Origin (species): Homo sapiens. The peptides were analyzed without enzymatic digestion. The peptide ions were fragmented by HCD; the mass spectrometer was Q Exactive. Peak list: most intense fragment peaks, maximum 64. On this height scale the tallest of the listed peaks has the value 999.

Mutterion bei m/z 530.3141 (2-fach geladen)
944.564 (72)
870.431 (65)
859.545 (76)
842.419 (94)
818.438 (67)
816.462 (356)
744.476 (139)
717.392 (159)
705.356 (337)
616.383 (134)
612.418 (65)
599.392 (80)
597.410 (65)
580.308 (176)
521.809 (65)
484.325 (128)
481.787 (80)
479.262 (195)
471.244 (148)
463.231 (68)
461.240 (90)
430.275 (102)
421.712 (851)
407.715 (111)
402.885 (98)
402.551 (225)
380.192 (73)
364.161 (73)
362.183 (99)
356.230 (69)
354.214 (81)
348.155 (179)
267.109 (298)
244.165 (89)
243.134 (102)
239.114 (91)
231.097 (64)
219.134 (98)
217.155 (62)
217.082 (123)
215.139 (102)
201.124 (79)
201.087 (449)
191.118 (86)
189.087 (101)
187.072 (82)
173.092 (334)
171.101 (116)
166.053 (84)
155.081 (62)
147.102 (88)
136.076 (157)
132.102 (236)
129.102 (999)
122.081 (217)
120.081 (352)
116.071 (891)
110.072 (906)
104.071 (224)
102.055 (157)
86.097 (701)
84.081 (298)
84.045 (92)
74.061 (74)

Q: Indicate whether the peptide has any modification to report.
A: None to report.

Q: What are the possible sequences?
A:
  AEFLKQVKP	99%

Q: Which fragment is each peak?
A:
116.071  y1
86.097  immonium L/I
201.087  b2
816.462  b7
120.081  immonium F
173.092  a2
84.081  immonium K-NH3
348.155  b3
717.392  b6
102.055  immonium E
484.325  internal KQVK
430.275  y7^2
84.045  immonium E-H2O
461.240  b4
244.165  y2
599.392  y5
859.545  y7
944.564  b8
356.230  internal KQV
521.809  precursor-NH3^2
Probable co-eluting peptide: HELVPEHVV [z=2] - y2 217.155, b2 267.109, y3 354.214, b3 380.192, b4 479.262, y5 580.308, b6 705.356, b7 842.419